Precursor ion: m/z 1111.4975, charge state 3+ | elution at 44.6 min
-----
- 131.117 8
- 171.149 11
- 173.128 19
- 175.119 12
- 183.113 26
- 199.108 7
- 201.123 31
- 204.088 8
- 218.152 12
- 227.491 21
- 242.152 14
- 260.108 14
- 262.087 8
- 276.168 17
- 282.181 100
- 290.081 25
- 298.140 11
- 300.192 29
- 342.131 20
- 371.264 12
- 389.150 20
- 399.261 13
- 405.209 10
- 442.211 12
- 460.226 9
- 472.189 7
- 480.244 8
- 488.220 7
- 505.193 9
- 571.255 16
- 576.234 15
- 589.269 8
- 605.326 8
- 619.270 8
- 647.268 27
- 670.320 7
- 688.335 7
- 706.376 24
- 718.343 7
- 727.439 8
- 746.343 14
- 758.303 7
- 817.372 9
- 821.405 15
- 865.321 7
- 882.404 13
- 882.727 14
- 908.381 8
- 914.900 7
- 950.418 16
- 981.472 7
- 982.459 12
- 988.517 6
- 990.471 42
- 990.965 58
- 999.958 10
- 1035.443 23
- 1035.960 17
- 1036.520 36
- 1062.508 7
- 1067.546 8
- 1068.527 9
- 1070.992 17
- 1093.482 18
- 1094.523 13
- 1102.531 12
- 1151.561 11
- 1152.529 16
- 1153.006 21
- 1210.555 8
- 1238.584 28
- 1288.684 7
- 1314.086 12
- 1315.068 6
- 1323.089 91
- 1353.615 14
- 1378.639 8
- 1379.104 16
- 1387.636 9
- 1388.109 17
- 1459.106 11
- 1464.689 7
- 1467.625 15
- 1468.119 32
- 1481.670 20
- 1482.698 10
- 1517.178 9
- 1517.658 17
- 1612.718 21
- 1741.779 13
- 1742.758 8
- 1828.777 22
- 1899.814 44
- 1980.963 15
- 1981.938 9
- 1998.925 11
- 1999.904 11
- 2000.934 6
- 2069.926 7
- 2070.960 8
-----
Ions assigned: a2 = 173.128; y1 = 175.119; b2-H2O = 183.113; b2 = 201.123; int(AAV) = 242.152; int(VC(cam)) = 260.108; int(C(cam)E-CO) = 262.087; y2 = 276.168; b3-H2O = 282.181; int(C(cam)E) = 290.081; b3 = 300.192; int(PED) = 342.131; a4 = 371.264; int(VC(cam)E) = 389.150; b4 = 399.261; y3 = 405.209; int(TVVC(cam)) = 460.226; int(VVC(cam)E) = 488.220; int(PEDY) = 505.193; int(PEDYA) = 576.234; y5 = 605.326; int(PEDYAA) = 647.268; b6-H2O = 670.320; b6 = 688.335; y6 = 706.376; y7 = 821.405; y16++ = 914.900; y17++ = 950.418; y18++ = 999.958; y9 = 1036.520; y20++ = 1070.992; y10 = 1151.561; y21++ = 1152.529; y11 = 1238.584; y24-H2O++ = 1314.086; y24++ = 1323.089; y12 = 1353.615; y25-NH3++ = 1379.104; y26-NH3++ = 1459.106; y26++ = 1467.625; y26++ iso1 = 1468.119; y13 = 1481.670; y27++ = 1517.178; y14 = 1612.718; y15 = 1741.779; y16 = 1828.777; y17 = 1899.814; y18 = 1998.925; y19 = 2069.926
Top candidate: VTVVC(cam)EPEDYAAVASEMQDSDSKDTSLETR [confident, 99%]
PTMs: carbamidomethylation on C5; Calculated monoisotopic mass: 3331.4708 Da; Mass error: -0.0 ppm; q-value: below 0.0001; Taxon: Bos taurus; Precursor neutral mass: 3331.471 Da; Residues whose order the peaks leave open: V1-T2, C5-E6, P7-D9, S22-K23, S26-L27

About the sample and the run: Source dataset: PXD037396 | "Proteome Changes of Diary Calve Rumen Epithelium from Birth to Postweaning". Source organism: Bos taurus. The sample: strain: Holstein; material: rumen epithelium. Digested with trypsin. The mass spectrometer used was Q Exactive HF, with HCD as the fragmentation method.